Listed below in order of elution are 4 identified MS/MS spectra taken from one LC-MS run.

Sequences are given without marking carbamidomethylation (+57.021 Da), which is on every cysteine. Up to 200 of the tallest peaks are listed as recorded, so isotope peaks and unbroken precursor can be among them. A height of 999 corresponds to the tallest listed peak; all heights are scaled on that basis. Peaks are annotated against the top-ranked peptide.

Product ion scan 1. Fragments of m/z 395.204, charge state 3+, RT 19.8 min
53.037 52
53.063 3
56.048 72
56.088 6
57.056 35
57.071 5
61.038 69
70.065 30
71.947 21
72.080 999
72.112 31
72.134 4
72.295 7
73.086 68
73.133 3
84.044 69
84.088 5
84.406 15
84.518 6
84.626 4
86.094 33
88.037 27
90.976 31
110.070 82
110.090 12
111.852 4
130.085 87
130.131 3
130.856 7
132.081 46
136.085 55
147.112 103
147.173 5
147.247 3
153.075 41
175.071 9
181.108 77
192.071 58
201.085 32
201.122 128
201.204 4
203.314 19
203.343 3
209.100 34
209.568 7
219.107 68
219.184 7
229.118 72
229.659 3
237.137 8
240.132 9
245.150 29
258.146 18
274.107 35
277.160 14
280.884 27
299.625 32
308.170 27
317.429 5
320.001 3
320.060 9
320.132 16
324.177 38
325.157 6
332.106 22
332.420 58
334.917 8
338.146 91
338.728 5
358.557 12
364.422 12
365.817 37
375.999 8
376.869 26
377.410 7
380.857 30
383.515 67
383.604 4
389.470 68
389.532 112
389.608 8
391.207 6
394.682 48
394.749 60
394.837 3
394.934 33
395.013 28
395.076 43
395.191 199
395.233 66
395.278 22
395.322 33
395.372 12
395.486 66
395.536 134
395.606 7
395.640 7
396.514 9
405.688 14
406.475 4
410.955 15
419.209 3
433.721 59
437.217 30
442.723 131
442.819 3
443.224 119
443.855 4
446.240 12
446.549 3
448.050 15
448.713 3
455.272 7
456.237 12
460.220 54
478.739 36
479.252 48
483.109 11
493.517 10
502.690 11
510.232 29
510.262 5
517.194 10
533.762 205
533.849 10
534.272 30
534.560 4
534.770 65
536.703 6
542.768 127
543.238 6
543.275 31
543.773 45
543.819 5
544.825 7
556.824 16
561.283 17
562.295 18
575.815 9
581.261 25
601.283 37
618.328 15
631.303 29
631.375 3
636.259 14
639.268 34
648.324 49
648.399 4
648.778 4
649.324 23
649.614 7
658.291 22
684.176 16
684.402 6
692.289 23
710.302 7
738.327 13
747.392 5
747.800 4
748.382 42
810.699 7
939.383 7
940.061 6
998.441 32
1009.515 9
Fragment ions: 147.112 [y1] | 561.283 [y5] | 648.324 [y6] | 747.392 [y7] | 442.723 [y8++] | 542.768 [y10++] | 229.118 [b2] | 437.217 [b4] | 219.107 [b4++] | 738.327 [b7] | 130.085 [y1-NH3] | 258.146 [y2-H2O] | 631.303 [y6-NH3] | 433.721 [y8-H2O++] | 533.762 [y10-H2O++] | 419.209 [b4-H2O] | 510.232 [b10-H2O++] | 201.122 [a2] | 389.532 [prec-NH3+++] | 181.108 [int AH-CO] | 201.085 [int EA] | 209.100 [int AH] | 308.170 [int AHV] | 320.132 [int EAH-H2O] | 338.146 [int EAH] | 72.080 [immonium V] | 84.044 [immonium E-H2O] | 110.070 [immonium H] | 443.224 [y8++ M+1] | 649.324 [y6 M+1]
Candidate: VEAHVSDAVEK
Confidence: confident, 99%
Also possible: n/a

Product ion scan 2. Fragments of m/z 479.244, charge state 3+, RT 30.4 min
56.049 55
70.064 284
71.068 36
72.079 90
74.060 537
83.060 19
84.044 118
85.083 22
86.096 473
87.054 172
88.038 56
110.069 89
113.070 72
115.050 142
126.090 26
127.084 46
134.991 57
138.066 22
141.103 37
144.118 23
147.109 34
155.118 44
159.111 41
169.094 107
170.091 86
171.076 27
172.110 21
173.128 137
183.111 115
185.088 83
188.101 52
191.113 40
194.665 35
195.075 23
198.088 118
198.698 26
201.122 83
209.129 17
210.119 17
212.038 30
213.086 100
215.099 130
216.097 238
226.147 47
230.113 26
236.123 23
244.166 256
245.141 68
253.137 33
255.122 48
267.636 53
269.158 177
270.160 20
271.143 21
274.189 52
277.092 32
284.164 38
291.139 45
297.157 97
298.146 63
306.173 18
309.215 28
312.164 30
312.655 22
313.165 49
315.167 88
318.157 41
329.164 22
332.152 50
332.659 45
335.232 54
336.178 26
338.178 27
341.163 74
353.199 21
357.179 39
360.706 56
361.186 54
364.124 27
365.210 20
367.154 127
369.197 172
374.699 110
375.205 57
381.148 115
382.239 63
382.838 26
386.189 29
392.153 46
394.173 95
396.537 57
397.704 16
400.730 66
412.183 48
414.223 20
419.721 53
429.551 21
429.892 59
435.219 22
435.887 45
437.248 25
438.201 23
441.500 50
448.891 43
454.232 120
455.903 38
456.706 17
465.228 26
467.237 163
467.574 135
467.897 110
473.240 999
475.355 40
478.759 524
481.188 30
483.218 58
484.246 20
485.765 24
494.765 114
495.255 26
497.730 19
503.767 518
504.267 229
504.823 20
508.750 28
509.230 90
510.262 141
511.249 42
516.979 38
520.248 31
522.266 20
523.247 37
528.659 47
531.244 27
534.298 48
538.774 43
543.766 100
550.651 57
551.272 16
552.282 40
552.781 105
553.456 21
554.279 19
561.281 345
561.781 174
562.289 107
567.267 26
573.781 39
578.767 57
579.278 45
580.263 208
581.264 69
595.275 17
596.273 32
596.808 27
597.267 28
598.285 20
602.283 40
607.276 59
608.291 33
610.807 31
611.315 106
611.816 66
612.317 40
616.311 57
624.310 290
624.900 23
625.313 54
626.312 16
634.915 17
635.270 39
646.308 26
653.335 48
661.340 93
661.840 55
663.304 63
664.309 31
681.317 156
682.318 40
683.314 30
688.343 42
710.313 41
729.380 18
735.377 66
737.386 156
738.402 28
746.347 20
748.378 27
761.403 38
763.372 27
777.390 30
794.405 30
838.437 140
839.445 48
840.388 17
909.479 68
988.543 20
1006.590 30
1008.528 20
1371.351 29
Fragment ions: 74.060 [y1++] | 244.166 [y2] | 191.113 [y3++] | 510.262 [y4] | 624.310 [y5] | 312.655 [y5++] | 737.386 [y6] | 369.197 [y6++] | 838.437 [y7] | 419.721 [y7++] | 909.479 [y8] | 503.767 [y9++] | 561.281 [y10++] | 610.807 [y11++] | 661.340 [y12++] | 115.050 [b2] | 216.097 [b3] | 315.167 [b4] | 598.285 [b7] | 607.276 [y5-NH3] | 494.765 [y9-H2O++] | 495.255 [y9-NH3++] | 552.282 [y10-H2O++] | 198.088 [b3-H2O] | 297.157 [b4-H2O] | 412.183 [b5-H2O] | 509.230 [b6-H2O] | 580.263 [b7-H2O] | 681.317 [b8-H2O] | 794.405 [b9-H2O] | 87.054 [a2] | 188.101 [a3] | 473.240 [prec-H2O+++] | 173.128 [int TV-CO] | 183.111 [int TV-H2O] | 201.122 [int TV] | 213.086 [int DP] | 215.099 [int VD] | 381.148 [int NEH] | 626.312 [int PATLNE] | 70.064 [immonium P] | 72.079 [immonium V] | 84.044 [immonium E-H2O] | 86.096 [immonium L/I] | 88.038 [immonium D] | 110.069 [immonium H] | 71.068 [immonium P M+1] | 504.267 [y9++ M+1] | 561.781 [y10++ M+1] | 581.264 [b7-H2O M+1] | 625.313 [y5 M+1] | 661.840 [y12++ M+1] | 682.318 [b8-H2O M+1] | 839.445 [y7 M+1]
Candidate: GGTVDPATLNEHPK
Confidence: confident, 99%
Also possible: n/a

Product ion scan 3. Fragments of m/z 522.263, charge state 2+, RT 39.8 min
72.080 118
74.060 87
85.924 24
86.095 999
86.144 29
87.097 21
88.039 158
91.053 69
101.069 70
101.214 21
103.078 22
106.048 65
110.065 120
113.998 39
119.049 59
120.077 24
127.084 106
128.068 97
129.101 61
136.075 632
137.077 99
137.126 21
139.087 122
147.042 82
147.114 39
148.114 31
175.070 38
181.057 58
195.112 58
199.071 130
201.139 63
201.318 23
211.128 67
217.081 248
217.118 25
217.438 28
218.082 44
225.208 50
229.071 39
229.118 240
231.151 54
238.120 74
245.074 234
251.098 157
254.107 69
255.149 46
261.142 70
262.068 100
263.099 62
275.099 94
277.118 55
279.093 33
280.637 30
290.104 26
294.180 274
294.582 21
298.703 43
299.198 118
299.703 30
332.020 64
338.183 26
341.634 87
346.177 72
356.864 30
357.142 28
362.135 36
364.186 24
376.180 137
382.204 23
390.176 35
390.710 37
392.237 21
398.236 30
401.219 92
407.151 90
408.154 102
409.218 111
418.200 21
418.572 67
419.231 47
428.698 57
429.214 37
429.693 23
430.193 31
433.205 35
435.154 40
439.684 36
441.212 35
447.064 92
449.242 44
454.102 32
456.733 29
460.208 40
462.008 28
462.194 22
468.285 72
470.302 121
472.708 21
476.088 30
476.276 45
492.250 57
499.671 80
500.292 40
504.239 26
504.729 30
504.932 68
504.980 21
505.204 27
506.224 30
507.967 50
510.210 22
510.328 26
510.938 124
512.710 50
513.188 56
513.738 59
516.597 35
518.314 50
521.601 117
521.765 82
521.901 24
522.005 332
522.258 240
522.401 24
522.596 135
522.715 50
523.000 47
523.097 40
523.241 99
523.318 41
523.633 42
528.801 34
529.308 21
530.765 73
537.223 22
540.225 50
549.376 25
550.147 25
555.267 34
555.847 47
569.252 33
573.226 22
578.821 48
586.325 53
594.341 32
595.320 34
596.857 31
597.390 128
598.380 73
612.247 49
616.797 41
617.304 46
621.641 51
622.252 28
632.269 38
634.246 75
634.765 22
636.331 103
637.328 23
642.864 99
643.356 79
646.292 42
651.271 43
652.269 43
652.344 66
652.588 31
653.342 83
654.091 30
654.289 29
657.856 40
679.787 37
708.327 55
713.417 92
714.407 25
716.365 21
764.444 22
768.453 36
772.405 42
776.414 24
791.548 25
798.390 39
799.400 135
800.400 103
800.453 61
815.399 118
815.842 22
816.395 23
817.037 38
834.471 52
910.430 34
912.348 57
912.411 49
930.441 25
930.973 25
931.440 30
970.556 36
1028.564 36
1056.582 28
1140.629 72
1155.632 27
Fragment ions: 338.183 [y2] | 409.218 [y3] | 595.320 [y5] | 652.344 [y6] | 815.399 [y7] | 930.441 [y8] | 229.118 [b2] | 798.390 [y7-NH3] | 912.411 [y8-H2O] | 617.304 [b6-H2O] | 364.186 [a3] | 513.738 [prec-NH3++] | 522.258 [prec++] | 72.080 [immonium V] | 86.095 [immonium L/I] | 88.039 [immonium D] | 136.075 [immonium Y] | 87.097 [immonium L/I M+1] | 137.077 [immonium Y M+1] | 816.395 [y7 M+1] | 931.440 [y8 M+1]
Candidate: LDYGSVAYR
Confidence: probable, 85%
Also possible: n/a

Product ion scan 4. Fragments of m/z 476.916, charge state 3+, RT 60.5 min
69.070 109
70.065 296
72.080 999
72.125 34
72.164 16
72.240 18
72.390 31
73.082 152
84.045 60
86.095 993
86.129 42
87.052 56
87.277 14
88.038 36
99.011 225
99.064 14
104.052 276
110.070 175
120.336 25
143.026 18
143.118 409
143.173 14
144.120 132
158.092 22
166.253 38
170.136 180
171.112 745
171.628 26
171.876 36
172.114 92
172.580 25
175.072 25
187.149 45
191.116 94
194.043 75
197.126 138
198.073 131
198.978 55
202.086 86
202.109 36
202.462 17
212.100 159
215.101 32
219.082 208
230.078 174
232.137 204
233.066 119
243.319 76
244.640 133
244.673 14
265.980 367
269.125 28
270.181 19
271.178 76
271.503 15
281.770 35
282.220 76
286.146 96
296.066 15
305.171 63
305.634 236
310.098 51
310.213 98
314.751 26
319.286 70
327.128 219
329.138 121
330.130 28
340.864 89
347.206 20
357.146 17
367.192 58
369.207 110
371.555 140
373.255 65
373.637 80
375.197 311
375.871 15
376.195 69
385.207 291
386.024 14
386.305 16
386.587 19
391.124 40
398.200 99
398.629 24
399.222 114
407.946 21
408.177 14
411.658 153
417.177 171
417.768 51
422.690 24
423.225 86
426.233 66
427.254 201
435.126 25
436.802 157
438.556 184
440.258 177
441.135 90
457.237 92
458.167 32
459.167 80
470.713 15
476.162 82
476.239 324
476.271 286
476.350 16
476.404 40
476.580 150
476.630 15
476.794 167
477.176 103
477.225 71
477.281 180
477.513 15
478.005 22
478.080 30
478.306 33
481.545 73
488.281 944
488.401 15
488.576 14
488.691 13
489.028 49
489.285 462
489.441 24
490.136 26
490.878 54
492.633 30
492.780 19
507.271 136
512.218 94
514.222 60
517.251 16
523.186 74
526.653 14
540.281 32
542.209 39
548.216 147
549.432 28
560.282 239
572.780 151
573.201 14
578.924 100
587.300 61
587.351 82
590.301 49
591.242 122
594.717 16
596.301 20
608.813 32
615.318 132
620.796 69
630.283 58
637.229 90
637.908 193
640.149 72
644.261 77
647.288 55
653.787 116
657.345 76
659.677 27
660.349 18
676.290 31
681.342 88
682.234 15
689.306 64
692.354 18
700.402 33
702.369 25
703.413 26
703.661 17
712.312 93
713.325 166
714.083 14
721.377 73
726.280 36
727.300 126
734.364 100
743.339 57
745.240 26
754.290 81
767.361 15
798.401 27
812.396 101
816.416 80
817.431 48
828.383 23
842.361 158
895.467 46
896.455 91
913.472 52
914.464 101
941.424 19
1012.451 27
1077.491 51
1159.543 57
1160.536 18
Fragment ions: 375.197 [y3] | 488.281 [y4] | 244.640 [y4++] | 587.351 [y5] | 702.369 [y6] | 816.416 [y7] | 913.472 [y8] | 457.237 [y8++] | 1159.543 [y10] | 171.112 [b2] | 270.181 [b3] | 385.207 [b4] | 842.361 [b8] | 941.424 [b9] | 158.092 [y1-NH3] | 286.146 [y2-H2O] | 798.401 [y7-H2O] | 895.467 [y8-H2O] | 896.455 [y8-NH3] | 620.796 [y11-H2O++] | 367.192 [b4-H2O] | 143.118 [a2] | 212.100 [int PN] | 215.101 [int VD] | 230.078 [int ND] | 327.128 [int PND] | 399.222 [int DVIA] | 458.167 [int DMPN] | 70.065 [immonium P] | 72.080 [immonium V] | 84.045 [immonium E-H2O] | 86.095 [immonium L/I] | 88.038 [immonium D] | 104.052 [immonium M] | 172.114 [b2 M+1]
Candidate: AVVDMPNDVIAER
Confidence: probable, 90%
Also possible: n/a

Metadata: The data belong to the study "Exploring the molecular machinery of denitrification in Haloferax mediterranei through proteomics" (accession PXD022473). The sample comes from Haloferax mediterranei ATCC 33500. Sample conditions: strain: R-4 (ATCC 33500); material: membrane fraction (detergent micelles); genotype: wild type; treatment: anaerobic with 50 mM nitrate (denitrifying); time: 6 days anaerobic incubation; medium: 20% salt water with 0.5% yeast extract; extract: Triton X-100 solubilised membrane proteins; method: reversed-phase peptide LC, positive ESI QTOF, Auto MS/MS. For digestion, trypsin was used. Frag. method: CID.